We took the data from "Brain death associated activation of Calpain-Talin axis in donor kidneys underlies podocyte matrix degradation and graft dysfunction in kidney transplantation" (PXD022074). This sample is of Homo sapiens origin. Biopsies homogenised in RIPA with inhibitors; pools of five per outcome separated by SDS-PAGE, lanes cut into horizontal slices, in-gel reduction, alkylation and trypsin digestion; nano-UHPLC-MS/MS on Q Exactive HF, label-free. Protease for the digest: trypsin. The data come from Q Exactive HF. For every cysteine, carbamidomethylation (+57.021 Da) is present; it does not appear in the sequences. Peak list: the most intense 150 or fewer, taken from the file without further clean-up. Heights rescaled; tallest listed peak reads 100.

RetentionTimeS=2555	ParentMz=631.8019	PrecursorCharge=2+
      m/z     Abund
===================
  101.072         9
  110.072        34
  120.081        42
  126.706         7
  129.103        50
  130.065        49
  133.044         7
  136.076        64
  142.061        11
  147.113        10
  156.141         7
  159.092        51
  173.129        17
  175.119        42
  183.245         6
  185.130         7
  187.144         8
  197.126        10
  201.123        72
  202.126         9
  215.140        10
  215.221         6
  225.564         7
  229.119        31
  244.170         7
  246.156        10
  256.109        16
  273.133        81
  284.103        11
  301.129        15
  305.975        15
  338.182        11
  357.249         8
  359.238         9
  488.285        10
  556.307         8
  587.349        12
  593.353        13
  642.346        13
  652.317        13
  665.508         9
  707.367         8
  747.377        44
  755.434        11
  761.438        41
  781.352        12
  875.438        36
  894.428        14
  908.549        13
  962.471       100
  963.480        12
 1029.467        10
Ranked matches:
1) NWSQCVELAR	0.99
PTMs: only the fixed ones; Precursor error: +1.5 ppm; Matched intensity: 40%; Source protein: Ubiquitin-like modifier-activating enzyme 6 (UBA6, A0AVT1); Protein's organism: Homo sapiens; Residues the ladder does not order: N1-W2
Peak annotations: 101.072 Q immonium, 133.044 C(cam) immonium, 159.092 W immonium, 175.119 y(1), 246.156 y(2), 273.133 a(2), 284.103 b(2)-NH3, 301.129 b(2), 359.238 y(3), 488.285 y(4), 587.349 y(5), 747.377 y(6), 875.438 y(7), 962.471 y(8), 963.480 y(8) iso1